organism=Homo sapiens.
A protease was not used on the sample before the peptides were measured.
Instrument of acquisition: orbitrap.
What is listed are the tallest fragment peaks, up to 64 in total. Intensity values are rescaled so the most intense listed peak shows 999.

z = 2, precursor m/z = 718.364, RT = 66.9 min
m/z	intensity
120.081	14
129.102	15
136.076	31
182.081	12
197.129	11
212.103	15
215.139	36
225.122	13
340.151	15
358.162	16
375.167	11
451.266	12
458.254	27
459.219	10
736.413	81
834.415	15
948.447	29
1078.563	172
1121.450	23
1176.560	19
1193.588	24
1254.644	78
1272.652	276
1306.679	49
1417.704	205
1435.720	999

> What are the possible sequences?
1. ELDLNDERLRY (99%)

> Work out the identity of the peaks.
1435.720 (precursor); 1078.563 (y8); 736.413 (y5); 1254.644 (b10); 1306.679 (y10); 215.139 (a2); 136.076 (imm. Y); 948.447 (y7-NH3); 1193.588 (y9); 1176.560 (y9-NH3); 358.162 (b3); 834.415 (y6-NH3); 340.151 (b3-H2O); 225.122 (b2-H2O); 451.266 (y3); 182.081 (y1)

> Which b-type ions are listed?
b3 and b10.

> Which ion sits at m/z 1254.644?
m/z 1254.644 = b10; the first 10 residues (ELDLNDERLR), charge 1+.

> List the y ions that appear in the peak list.
y1, y3, y5, y8, y9 and y10.